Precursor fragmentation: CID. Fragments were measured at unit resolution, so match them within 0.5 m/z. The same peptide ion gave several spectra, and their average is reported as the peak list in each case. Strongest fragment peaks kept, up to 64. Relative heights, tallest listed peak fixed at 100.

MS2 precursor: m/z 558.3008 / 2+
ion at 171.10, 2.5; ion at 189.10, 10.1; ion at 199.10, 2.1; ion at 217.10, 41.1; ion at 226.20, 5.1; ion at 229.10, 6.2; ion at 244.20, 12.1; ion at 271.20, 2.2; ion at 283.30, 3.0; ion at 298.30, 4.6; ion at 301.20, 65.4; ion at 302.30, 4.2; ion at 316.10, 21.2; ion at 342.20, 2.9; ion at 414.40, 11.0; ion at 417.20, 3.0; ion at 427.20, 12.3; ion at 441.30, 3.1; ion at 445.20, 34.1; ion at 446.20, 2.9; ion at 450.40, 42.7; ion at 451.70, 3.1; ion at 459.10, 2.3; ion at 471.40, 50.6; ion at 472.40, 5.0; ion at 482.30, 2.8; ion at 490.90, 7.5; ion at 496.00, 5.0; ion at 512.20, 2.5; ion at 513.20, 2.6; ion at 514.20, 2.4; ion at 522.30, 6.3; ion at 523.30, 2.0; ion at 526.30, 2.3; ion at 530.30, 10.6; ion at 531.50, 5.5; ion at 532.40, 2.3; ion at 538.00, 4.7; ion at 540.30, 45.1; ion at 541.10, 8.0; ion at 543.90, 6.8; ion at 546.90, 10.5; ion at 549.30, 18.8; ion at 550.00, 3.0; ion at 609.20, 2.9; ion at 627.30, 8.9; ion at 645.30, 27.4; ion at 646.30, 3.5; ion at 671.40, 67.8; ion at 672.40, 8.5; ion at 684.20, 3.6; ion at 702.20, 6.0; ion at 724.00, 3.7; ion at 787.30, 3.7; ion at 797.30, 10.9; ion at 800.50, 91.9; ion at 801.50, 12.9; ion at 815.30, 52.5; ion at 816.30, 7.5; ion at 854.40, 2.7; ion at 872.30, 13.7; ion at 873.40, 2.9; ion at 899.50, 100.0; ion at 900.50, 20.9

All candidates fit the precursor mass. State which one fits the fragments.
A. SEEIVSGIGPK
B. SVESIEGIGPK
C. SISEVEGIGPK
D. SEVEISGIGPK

D, namely SEVEISGIGPK.

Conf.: 0.95
Annotation: 189.10 = a2; 199.10 = b2-H2O; 217.10 = b2; 226.20 = y2-H2O; 244.20 = y2; 301.20 = y3; 316.10 = b3; 414.40 = y4; 417.20 = a4; 427.20 = b4-H2O; 445.20 = b4; 446.20 = b4 iso1; 450.40 = y9^2; 471.40 = y5; 472.40 = y5 iso1; 530.30 = a5; 540.30 = b5-H2O; 549.30 = parent-H2O^2; 627.30 = b6-H2O; 645.30 = b6; 646.30 = b6 iso1; 671.40 = y7; 672.40 = y7 iso1; 800.50 = y8; 801.50 = y8 iso1; 815.30 = b8; 816.30 = b8 iso1; 854.40 = b9-H2O; 872.30 = b9; 873.40 = b9 iso1; 899.50 = y9; 900.50 = y9 iso1